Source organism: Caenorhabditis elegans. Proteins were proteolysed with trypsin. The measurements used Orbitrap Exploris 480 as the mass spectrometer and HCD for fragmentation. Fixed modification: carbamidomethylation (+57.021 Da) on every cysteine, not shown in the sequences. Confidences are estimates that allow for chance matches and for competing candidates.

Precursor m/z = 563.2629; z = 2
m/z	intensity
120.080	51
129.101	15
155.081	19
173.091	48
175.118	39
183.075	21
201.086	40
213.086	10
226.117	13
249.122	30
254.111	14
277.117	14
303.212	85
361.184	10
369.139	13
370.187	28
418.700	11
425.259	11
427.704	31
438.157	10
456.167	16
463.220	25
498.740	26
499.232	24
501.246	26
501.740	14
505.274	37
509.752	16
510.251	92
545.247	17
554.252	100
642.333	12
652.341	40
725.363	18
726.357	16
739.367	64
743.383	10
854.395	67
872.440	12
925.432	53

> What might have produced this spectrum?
{"EAADSFSDKR": "99%"}

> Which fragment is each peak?
* 120.080 = Imm-F
* 173.091 = a2
* 175.118 = y1
* 183.075 = b2-H2O
* 201.086 = b2
* 254.111 = b3-H2O
* 303.212 = y2
* 361.184 = y6-H2O^2+
* 369.139 = b4-H2O
* 370.187 = y6^2+
* 418.700 = y7-H2O^2+
* 427.704 = y7^2+
* 456.167 = b5-H2O
* 463.220 = y8^2+
* 498.740 = y9^2+
* 505.274 = y4
* 554.252 = prec-H2O^2+
* 652.341 = y5
* 739.367 = y6
* 854.395 = y7
* 925.432 = y8

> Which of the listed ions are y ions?
y1, y2, y4, y5, y6, y7, y8 and y9.